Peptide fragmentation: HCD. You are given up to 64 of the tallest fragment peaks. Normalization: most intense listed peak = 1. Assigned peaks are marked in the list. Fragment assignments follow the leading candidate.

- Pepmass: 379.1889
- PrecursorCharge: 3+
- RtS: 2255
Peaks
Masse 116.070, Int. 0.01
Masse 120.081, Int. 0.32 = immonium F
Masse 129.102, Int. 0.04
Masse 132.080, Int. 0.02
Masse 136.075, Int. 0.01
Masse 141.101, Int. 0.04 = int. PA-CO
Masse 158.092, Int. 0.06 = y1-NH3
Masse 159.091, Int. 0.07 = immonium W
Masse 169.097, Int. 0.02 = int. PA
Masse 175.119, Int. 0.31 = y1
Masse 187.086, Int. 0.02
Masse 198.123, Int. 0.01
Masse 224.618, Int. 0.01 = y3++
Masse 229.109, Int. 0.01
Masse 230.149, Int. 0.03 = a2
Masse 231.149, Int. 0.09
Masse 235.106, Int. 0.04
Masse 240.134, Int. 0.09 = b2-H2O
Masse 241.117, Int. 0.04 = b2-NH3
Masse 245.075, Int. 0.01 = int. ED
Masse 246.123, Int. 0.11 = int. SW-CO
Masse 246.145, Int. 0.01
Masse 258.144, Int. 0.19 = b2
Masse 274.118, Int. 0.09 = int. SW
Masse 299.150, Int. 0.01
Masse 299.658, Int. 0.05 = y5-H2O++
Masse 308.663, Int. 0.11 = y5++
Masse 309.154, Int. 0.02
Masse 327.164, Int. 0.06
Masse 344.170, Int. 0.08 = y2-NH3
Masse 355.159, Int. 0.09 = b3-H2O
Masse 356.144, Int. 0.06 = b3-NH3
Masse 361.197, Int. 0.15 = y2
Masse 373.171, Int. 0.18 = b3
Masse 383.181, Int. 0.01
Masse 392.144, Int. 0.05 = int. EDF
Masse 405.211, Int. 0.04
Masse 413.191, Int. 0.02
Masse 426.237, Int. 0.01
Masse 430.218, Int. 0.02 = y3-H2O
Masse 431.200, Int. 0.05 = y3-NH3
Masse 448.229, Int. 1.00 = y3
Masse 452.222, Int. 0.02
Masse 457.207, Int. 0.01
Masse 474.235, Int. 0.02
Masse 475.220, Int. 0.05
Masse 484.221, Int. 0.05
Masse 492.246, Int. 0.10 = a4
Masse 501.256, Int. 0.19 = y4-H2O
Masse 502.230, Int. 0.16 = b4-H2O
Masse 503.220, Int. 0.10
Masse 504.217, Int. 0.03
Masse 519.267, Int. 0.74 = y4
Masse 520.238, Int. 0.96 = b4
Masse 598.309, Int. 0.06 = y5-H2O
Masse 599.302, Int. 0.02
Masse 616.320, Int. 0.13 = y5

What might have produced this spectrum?
KEDFPASWR (99%)

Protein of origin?
Bis(5'-adenosyl)-triphosphatase (FHIT, P49789), residues 122 to 130.

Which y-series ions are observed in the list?
y1, y2, y3, y4 and y5.

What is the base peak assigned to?
m/z 448.229, ion y3, the last 3 residues (SWR), charge 1+.

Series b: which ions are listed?
b2, b3 and b4.